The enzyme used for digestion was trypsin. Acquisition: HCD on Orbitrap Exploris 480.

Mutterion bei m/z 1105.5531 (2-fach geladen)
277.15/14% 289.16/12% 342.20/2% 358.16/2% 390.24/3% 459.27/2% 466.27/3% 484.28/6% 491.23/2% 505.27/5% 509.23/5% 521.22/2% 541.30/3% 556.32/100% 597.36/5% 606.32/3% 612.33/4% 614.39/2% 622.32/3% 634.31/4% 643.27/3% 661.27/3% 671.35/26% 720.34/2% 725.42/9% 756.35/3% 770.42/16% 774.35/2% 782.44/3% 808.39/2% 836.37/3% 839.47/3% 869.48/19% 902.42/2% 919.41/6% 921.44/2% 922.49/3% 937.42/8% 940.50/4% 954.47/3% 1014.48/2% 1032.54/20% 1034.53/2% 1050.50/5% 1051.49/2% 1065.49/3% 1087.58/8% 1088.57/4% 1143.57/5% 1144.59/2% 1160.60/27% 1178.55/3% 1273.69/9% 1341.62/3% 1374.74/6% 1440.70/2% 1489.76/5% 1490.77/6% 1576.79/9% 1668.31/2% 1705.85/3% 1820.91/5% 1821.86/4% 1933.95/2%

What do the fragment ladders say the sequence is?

The 2+ precursor at m/z 1105.5531 corresponds to a neutral mass of 2209.092 Da.

y fragments, read from the C-terminus, starting with one water and one proton (19.018):
y? 289.16: +270.14 = possibly N + R (order not shown)
y? 459.27: +170.11 = possibly A + V, or G + L/I (order not shown)
y? 556.32: +97.05 = P
y? 671.35: +115.03 = D
y? 770.42: +99.07 = V
y? 869.48: +99.06 = V
y? 1032.54: +163.06 = Y
y? 1160.60: +128.06 = Q
y? 1273.69: +113.09 = L/I
y? 1374.74: +101.05 = T
y? 1489.76: +115.02 = D
y? 1576.79: +87.03 = S
y? 1705.85: +129.06 = E
y? 1933.95: +228.10 = possibly D + L/I, or E + V, or M + P, or N + N (order not shown)
From the final y ion to the whole peptide (MH+): 276.15 = possibly L/I + Y (order not shown)

Reading from the N-terminal end, the b series starts at a proton (1.007):
b2 277.15: +276.14 = possibly L/I + Y (order not shown)
b3 390.24: +113.09 = L/I
b4 505.27: +115.03 = D
b5 634.31: +129.04 = E
b7 836.37: +202.06 = possibly A + M, or D + S (order not shown)
b8 937.42: +101.05 = T
b9 1050.50: +113.08 = L/I
b10 1178.55: +128.05 = Q
b11 1341.62: +163.07 = Y
b12 1440.70: +99.08 = V

Combined: (276.14 Da)LDESDTLQYVVDP(170.11 Da)(270.14 Da). These steps give only the mass of each gap. I and L are not distinguished.

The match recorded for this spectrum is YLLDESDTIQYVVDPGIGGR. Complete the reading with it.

276.14 = YL (calculated 276.147)
170.11 = GI (calculated 170.106)
270.14 = GGR (calculated 270.144)
The whole peptide comes to 2209.090 Da, against 2209.092 measured.

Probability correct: 99%
Interpreted peaks:
- b2, 277.15
- y3, 289.16
- int. LLD, 342.20
- int. LDE, 358.16
- b3, 390.24
- y5, 459.27
- b4, 505.27
- y6, 556.32
- a5, 606.32
- b5, 634.31
- y7, 671.35
- y8, 770.42
- b7, 836.37
- y9, 869.48
- y17-NH3++, 902.42
- b8-H2O, 919.41
- b8, 937.42
- y10, 1032.54
- b9, 1050.50
- y11-NH3, 1143.57
- y11, 1160.60
- b10, 1178.55
- y12, 1273.69
- b11, 1341.62
- y13, 1374.74
- b12, 1440.70
- y14, 1489.76
- y14 iso1, 1490.77
- y15, 1576.79
- y16, 1705.85
- y18, 1933.95